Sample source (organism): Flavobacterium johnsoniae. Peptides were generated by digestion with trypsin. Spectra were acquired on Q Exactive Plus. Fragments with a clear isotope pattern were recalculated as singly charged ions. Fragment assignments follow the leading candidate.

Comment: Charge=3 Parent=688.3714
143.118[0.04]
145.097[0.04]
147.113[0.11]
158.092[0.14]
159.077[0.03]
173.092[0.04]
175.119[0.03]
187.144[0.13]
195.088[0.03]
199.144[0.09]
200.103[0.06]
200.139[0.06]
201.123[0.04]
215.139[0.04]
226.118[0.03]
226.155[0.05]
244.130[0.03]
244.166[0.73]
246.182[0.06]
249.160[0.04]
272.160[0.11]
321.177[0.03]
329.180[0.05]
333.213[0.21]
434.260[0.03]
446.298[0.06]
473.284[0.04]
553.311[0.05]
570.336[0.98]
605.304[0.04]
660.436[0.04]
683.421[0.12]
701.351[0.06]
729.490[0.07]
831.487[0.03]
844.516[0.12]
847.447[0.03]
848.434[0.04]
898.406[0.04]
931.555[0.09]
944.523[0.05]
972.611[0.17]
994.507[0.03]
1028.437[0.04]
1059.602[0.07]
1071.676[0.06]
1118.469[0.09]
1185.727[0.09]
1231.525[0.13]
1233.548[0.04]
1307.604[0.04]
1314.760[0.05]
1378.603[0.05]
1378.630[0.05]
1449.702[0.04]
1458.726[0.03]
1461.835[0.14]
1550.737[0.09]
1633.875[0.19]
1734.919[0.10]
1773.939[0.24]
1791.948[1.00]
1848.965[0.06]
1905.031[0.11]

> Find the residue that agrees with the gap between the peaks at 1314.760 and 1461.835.
Observed 147.075, residue mass 147.068, matched to phenylalanine (F).

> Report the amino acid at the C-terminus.
Lysine (K).

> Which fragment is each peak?
- 147.11: y1
- 159.08: b1
- 201.12: int. IS
- 215.14: y4-NH3(2+)
- 244.13: int. KD
- 244.17: a2
- 246.18: y2
- 272.16: b2
- 329.18: b3
- 333.21: y3
- 446.30: y4
- 729.49: y7
- 844.52: y8
- 972.61: y9
- 1071.68: y10
- 1185.73: y11
- 1314.76: y12
- 1461.84: y13
- 1633.88: y15
- 1734.92: y16
- 1773.94: y17-H2O
- 1791.95: y17
- 1905.03: y18

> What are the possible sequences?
{"(cam)-TLGTGDFENVKDGLLISVK": 0.85}

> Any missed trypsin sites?
The enzyme failed to cut after K11, giving a count of 1.

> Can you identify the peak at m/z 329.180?
m/z 329.180 = b3; the first 3 residues (TLG), charge 1+.

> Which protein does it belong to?
T9SS sorting signal type C domain-containing protein (SAMN05444388_1341, A0A1M5WDX0), residues 376 to 394.